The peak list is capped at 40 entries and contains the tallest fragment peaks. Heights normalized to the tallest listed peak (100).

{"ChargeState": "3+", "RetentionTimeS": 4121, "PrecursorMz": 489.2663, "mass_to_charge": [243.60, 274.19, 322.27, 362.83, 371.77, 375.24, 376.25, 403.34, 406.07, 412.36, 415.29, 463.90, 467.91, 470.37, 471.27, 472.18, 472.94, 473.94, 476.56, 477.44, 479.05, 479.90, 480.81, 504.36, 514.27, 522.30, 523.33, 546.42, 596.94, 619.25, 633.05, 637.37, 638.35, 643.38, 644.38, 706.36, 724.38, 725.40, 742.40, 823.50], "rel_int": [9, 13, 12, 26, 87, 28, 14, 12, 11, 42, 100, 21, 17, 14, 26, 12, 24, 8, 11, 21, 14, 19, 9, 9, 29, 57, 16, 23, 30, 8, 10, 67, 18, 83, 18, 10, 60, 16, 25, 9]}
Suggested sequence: (tmt)-QGVEVSDFTVR
Reliability: high
Alternatives: none
Molecular formula: C61[13C]4H105N16[15N]O21
Precursor mass error: -0.3 ppm
Intensity explained: 74%
Cleavages seen: 7 of 10
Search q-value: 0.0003
Neutral mass: 1464.777 Da
Stretches of unproven order: Q1-V3, V10-R11
Fragment annotation: b2 or b6²⁺ at 415.29, b5²⁺ at 371.77, b4 at 643.38, y5 at 637.37, y6 at 724.38, y4 at 522.30, y7²⁺ at 412.36, b9²⁺ at 596.94, b3 at 514.27, y3 at 375.24, y6²⁺ or b5-H2O²⁺ at 362.83, b5 at 742.40, b7²⁺ at 472.94, b7-H2O²⁺ at 463.90, y5+i at 638.35, b4+i at 644.38, y4+i at 523.33, y6+i at 725.40, y2 at 274.19, y7 at 823.50

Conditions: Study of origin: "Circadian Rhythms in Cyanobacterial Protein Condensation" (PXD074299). Origin (species): Synechococcus elongatus PCC 7942 = FACHB-805. Recorded for this sample: strain: PCC 7942; time: dawn; extract: insoluble pellet fraction. The proteins were cleaved with trypsin. Spectra were acquired by CID fragmentation; the instrument was Orbitrap Fusion Lumos. Fragment tolerance: 0.5 m/z.